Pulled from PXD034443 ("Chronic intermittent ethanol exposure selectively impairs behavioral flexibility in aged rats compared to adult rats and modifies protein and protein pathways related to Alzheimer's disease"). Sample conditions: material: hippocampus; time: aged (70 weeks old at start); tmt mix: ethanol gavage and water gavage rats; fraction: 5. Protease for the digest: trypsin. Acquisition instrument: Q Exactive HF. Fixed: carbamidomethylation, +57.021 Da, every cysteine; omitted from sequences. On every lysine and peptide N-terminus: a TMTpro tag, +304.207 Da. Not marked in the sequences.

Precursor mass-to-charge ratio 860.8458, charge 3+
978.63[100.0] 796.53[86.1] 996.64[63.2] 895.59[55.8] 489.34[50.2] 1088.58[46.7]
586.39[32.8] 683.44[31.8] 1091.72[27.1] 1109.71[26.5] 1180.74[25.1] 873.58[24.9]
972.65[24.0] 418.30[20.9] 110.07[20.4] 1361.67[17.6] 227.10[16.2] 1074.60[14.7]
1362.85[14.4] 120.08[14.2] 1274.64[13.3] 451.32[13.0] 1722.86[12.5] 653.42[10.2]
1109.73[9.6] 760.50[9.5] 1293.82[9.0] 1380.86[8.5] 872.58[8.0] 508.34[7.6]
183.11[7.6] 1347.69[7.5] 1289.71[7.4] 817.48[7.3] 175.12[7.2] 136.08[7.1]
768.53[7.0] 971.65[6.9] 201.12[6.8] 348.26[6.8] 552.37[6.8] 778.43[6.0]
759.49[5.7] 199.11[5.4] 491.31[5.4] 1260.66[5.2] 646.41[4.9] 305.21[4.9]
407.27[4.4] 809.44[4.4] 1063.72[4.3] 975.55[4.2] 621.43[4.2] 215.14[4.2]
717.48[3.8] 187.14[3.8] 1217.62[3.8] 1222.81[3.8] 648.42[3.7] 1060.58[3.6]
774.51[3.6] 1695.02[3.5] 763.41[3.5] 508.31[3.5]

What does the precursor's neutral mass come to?
First m/z − 1.00728, then × 3: 2579.516 Da.

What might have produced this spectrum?
ILDLLVHAISINSAYTTK
Posterior probability: 0.99

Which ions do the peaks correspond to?
451.32 (y1+); 552.37 (y2+); 653.42 (y3+); 418.30 (b1+); 646.41 (b3+); 759.49 (b4+); 872.58 (b5+); 971.65 (b6+); 110.07 (Imm-H); 136.08 (Imm-Y); 305.21 (intact tag)

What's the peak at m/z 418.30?
The m/z 418.30 peak is b1+, meaning the first residue (I), charge 1+.

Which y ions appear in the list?
y1, y2 and y3.